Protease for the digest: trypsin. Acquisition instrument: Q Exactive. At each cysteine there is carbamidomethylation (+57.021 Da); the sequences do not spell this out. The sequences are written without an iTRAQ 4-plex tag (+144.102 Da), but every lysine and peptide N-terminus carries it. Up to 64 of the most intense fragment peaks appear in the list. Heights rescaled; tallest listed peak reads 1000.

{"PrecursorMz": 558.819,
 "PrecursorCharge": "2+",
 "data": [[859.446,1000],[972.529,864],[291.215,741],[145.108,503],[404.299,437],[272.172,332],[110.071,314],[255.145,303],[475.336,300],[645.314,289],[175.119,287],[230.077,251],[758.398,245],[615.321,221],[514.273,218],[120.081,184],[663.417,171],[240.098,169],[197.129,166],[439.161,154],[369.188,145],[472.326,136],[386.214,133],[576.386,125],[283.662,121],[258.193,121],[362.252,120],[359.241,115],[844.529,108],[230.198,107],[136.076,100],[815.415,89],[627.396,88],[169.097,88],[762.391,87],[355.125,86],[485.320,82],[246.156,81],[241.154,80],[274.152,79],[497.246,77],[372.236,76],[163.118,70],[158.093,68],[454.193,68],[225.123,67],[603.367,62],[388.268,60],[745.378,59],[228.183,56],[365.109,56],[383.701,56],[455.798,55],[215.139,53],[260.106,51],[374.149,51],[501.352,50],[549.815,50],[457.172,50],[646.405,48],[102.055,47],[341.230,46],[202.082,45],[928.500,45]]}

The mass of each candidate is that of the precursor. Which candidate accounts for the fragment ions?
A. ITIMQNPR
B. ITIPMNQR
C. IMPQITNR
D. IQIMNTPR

Answer: A

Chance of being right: 0.99
Matched peaks: 145.108 -> intact tag; 158.093 -> y1-17; 175.119 -> y1; 230.198 -> a1; 255.145 -> y2-17; 258.193 -> b1; 272.172 -> y2; 341.230 -> b2-18; 359.241 -> b2; 369.188 -> y3-17; 374.149 -> int(MQN); 386.214 -> y3; 472.326 -> b3; 497.246 -> y4-17; 514.273 -> y4; 549.815 -> precursor-18^2; 603.367 -> b4; 645.314 -> y5; 758.398 -> y6; 859.446 -> y7